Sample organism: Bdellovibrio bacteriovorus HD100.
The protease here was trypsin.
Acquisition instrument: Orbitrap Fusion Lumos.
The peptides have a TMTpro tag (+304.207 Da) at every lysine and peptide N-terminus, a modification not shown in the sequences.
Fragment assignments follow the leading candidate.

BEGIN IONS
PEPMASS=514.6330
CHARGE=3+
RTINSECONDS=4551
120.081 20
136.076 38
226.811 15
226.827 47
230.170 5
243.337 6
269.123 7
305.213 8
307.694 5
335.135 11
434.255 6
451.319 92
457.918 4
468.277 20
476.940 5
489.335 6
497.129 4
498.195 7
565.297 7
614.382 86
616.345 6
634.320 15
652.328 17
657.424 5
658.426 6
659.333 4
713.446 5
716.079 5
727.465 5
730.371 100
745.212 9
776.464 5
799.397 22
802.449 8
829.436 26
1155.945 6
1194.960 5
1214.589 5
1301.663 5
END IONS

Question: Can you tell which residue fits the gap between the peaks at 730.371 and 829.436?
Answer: The gap amounts to 99.065; the matching residue is valine (V) at residue mass 99.068.

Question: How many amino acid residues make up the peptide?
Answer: Residues: 7.

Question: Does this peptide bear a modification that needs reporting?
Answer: No, there is none to report.

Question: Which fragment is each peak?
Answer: b3 = 730.371; y1 = 451.319; y2 = 614.382; imm(Y) = 136.076; b4 = 829.436; imm(F) = 120.081; b1 = 468.277; cleaved tag = 305.213; y3 = 713.446; y2 2+ = 307.694

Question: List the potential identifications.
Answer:
#1 YFDVVYK [good, 95%]

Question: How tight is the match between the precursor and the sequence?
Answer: Since the calculated m/z is 514.6335, the error works out to -1.0 ppm.

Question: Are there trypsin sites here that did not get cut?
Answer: There are none.